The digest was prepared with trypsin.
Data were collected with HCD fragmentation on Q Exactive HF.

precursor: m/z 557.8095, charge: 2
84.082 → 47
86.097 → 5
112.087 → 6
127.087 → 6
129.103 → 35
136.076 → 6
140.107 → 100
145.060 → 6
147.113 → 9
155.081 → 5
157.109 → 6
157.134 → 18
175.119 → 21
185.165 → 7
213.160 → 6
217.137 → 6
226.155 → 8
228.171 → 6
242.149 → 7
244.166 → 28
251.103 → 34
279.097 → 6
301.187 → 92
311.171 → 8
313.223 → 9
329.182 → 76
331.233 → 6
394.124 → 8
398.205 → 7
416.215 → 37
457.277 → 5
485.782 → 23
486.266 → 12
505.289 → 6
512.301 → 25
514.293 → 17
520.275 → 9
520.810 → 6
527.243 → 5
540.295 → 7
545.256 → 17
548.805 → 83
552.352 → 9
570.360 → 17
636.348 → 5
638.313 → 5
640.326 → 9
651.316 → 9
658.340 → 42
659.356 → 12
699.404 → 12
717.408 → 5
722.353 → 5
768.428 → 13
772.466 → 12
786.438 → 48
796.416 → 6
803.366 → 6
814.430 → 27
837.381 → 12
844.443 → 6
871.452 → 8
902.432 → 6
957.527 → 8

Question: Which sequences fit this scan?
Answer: SGK(prop)KLEDGPK
Confidence in the match: 0.90

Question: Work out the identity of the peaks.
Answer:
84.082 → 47 imm(K-NH3)
86.097 → 5 imm(L/I)
112.087 → 6 none
127.087 → 6 internal-GP-CO
129.103 → 35 y1-H2O
136.076 → 6 none
140.107 → 100 none
145.060 → 6 b2
147.113 → 9 y1
155.081 → 5 internal-GP
157.109 → 6 none
157.134 → 18 none
175.119 → 21 none
185.165 → 7 none
213.160 → 6 none
217.137 → 6 none
226.155 → 8 y2-H2O
228.171 → 6 none
242.149 → 7 internal-GK(prop)
244.166 → 28 y2
251.103 → 34 none
279.097 → 6 none
301.187 → 92 y3
311.171 → 8 b3-H2O
313.223 → 9 internal-K(prop)K
329.182 → 76 b3
331.233 → 6 none
394.124 → 8 none
398.205 → 7 y4-H2O
416.215 → 37 y4
457.277 → 5 b4
485.782 → 23 y8²⁺
486.266 → 12 none
505.289 → 6 y9-H2O²⁺
512.301 → 25 none
514.293 → 17 y9²⁺
520.275 → 9 none
520.810 → 6 none
527.243 → 5 y5-H2O
540.295 → 7 none
545.256 → 17 y5
548.805 → 83 parent-H2O²⁺
552.352 → 9 b5-H2O
570.360 → 17 b5
636.348 → 5 none
638.313 → 5 none
640.326 → 9 y6-H2O
651.316 → 9 none
658.340 → 42 y6
659.356 → 12 none
699.404 → 12 b6
717.408 → 5 none
722.353 → 5 none
768.428 → 13 y7-H2O
772.466 → 12 none
786.438 → 48 y7
796.416 → 6 b7-H2O
803.366 → 6 none
814.430 → 27 b7
837.381 → 12 none
844.443 → 6 none
871.452 → 8 b8
902.432 → 6 none
957.527 → 8 none

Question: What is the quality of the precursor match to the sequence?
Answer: Using the theoretical m/z of 557.8088, one obtains an error of +1.3 ppm.

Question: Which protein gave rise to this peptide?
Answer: Elongation factor 1-alpha 1 (EEF1A1, P68104), residues 383 to 392 (other genes whose proteins hold it: 1).

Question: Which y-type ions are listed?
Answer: y1, y2, y3, y4, y5, y6, y7, y8 and y9.

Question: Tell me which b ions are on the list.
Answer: b2, b3, b4, b5, b6, b7 and b8.